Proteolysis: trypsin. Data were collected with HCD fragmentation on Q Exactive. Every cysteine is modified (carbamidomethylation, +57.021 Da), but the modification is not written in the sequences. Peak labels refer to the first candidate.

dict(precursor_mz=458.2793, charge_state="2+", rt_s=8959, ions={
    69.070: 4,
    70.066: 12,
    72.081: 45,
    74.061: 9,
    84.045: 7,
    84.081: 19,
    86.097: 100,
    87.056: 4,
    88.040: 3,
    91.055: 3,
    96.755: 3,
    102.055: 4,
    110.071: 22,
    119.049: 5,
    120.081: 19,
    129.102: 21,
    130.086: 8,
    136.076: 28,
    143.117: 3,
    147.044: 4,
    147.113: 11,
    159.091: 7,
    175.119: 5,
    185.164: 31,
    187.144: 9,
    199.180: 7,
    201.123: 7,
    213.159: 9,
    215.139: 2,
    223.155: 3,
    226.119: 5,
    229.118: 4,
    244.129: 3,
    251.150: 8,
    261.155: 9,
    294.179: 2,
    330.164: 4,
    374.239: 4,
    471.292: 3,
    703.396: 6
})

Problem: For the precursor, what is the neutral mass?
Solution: Using (m/z − 1.00728) × 2, the mass is 914.544 Da.

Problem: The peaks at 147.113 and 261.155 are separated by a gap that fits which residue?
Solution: Gap 114.042: asparagine (N), residue mass 114.043.

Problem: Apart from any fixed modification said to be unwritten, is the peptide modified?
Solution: No modification to report.

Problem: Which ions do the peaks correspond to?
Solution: {"147.113": "y1 +K", "261.155": "y2 +N", "374.239": "y3 +L", "703.396": "y6 +TLD", "213.159": "b2 +VL", "129.102": "y1-H2O", "130.086": "y1-NH3", "244.129": "y2-NH3", "185.164": "a2", "187.144": "int(LT-CO)", "201.123": "int(LD-CO)", "215.139": "int(LT)", "229.118": "int(LD)", "330.164": "int(TLD)", "72.081": "V immonium", "74.061": "T immonium", "84.081": "K-NH3 immonium", "86.097": "L/I immonium", "87.056": "N immonium", "88.040": "D immonium"}

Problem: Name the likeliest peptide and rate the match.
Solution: {"VLTLDLNK": "secure, 98%"}